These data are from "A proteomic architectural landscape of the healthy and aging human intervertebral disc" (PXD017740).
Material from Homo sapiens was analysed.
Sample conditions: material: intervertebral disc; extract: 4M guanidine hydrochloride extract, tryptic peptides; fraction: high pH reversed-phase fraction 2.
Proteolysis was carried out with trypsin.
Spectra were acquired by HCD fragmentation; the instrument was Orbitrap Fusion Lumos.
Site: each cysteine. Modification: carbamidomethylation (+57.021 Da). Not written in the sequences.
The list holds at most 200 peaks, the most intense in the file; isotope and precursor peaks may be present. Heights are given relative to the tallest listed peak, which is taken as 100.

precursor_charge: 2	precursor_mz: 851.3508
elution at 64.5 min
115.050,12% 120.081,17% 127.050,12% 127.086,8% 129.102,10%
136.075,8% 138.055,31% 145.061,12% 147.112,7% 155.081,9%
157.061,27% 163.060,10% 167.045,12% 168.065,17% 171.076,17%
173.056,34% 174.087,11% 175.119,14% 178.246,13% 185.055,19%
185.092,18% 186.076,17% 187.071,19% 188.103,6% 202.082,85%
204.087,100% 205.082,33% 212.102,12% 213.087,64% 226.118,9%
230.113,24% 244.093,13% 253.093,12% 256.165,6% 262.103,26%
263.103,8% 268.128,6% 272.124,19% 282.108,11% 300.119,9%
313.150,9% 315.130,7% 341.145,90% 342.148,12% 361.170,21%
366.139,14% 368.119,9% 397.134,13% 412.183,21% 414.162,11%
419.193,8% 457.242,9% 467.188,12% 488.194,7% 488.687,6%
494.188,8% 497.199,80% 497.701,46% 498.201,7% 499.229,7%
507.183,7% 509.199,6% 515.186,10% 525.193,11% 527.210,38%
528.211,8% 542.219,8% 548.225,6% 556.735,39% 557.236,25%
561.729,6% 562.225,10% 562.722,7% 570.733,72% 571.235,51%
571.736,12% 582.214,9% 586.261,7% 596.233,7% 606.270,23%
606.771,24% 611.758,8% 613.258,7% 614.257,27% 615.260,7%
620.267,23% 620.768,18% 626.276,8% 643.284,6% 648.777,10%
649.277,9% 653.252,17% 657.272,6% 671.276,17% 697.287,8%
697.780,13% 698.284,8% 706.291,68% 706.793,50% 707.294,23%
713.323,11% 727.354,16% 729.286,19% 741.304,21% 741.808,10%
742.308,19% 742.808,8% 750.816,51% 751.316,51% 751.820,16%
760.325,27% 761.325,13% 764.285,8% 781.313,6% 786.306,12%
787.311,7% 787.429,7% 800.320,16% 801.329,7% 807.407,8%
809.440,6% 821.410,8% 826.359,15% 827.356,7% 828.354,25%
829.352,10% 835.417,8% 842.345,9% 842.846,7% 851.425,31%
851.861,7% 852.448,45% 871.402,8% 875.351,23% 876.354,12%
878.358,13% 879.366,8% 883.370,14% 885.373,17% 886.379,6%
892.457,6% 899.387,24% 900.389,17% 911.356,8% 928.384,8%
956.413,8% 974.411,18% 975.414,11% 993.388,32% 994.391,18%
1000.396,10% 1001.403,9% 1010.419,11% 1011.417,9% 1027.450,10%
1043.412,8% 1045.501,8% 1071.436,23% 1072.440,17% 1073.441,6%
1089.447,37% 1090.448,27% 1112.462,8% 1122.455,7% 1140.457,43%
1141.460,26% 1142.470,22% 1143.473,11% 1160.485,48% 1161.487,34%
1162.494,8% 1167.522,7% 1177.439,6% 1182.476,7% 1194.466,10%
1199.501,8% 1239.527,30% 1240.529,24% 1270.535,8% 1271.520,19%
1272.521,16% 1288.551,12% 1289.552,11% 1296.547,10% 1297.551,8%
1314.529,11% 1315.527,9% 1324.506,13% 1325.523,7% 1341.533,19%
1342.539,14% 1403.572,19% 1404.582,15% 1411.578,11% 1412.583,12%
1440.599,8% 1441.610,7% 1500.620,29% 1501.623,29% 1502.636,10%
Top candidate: SNPDQADVDHDFVGDA
ID confidence: 0.99
Modifications: none; Formula: C70H100N20O30; Theoretical neutral mass: 1700.6914 Da; Precursor error: -2.6 ppm; Cleavages seen: 11 of 15; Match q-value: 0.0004; Organism: Homo sapiens; Precursor neutral mass: 1700.687 Da; Termini: one end was not made by the enzyme; Order not fixed by the main ion series: S1-N2, D7-V8, H10-D11, D15-A16
Explained peaks:
internal PDQ	341.15
b(2)	202.08
y(14)^2 M+1	751.32
y(14)^2	750.82
y(11)	1160.49
internal PDQAD	527.21
y(10)	1089.45
y(11) M+1	1161.49
y(2)	205.08
y(14)	1500.62
y(14) M+1	1501.62
y(7)	760.33
y(10) M+1	1090.45
y(3)	262.10
y(10)-H2O	1071.44
y(8)	875.35
internal PDQA	412.18
y(4)	361.17
internal VGD	272.12
y(12)-NH3	1271.52
y(2)-H2O	187.07
b(12)	1341.53
y(13)	1403.57
b(2)-NH3	185.06
Imm-F	120.08
b(12)^2	671.28
y(10)-H2O M+1	1072.44
y(12)-NH3 M+1	1272.52
y(14)^2 M+2	751.82
y(13) M+1	1404.58
b(12) M+1	1342.54
b(4)-NH3	397.13
y(3)-H2O	244.09
b(12)-NH3	1324.51
y(7) M+1	761.33
internal PDQ M+1	342.15
y(8) M+1	876.35
y(12)	1288.55
internal DVDH	467.19
y(12) M+1	1289.55
b(3)-NH3	282.11
a(2)	174.09
b(5)-NH3	525.19
b(4)	414.16
y(14) M+2	1502.64
internal DHDF	515.19
b(11)	1194.47
internal DHD	368.12
prec-H2O^2	842.35
internal PDQADV	626.28
b(5)	542.22
internal DFVG	419.19
y(9)-H2O	956.41
internal PDQAD M+1	528.21
b(13)	1440.60
y(11) M+2	1162.49
y(12)-H2O	1270.54
b(13) M+1	1441.61
internal DQA	315.13
b(6)	613.26
prec-H2O^2 M+1	842.85
b(6)-NH3	596.23
internal HDFV	499.23
b(11)-NH3	1177.44
y(10)-H2O M+2	1073.44